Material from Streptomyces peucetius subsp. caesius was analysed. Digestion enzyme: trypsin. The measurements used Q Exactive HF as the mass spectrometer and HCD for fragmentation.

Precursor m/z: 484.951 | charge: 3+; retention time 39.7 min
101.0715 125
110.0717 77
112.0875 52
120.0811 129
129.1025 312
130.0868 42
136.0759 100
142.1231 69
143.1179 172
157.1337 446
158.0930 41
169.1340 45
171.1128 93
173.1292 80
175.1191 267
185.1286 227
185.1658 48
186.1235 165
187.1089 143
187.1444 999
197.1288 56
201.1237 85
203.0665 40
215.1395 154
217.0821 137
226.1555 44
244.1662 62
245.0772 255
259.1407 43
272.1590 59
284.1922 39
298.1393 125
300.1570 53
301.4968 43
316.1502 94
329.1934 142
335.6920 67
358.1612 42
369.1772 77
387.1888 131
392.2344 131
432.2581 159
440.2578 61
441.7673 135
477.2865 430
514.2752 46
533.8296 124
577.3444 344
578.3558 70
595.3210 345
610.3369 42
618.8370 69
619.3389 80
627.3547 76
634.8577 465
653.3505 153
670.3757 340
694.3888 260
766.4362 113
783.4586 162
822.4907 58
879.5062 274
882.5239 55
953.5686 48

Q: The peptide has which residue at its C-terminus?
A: Residue: arginine (R).

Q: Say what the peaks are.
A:
y13 2+ 634.8577
a2 157.1337
y10 2+ 477.2865
y12 2+ 577.3444
b7 670.3757
b10-H2O 879.5062
y1 175.1191
b2 185.1286
AV-CO internal 143.1179
b8 783.4586
y7-NH3 653.3505
y3 329.1934
y9 2+ 441.7673
y8 2+ 392.2344
b4 387.1888
DSI-H2O internal 298.1393
y11 2+ 533.8296
y8-NH3 766.4362
DSI internal 316.1502
AV internal 171.1128
SI internal 201.1237
SI-CO internal 173.1292
b4-H2O 369.1772
y7 2+ 335.6920
a3 272.1590
y9 882.5239
b3 300.1570
immonium R-NH3 112.0875
y10 953.5686
y1-NH3 158.0930
DS internal 203.0665

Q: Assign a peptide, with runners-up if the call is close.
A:
* LADSIAVLGGARPGR, very high, 99%

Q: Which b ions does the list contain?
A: b2, b3, b4, b7 and b8.

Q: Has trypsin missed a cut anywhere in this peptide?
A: None were missed.

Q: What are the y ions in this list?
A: y1, y3, y7, y8, y9, y10, y11, y12 and y13.

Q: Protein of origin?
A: histidine kinase (OGH68_12040, A0ABY6I571), residues 198 to 212.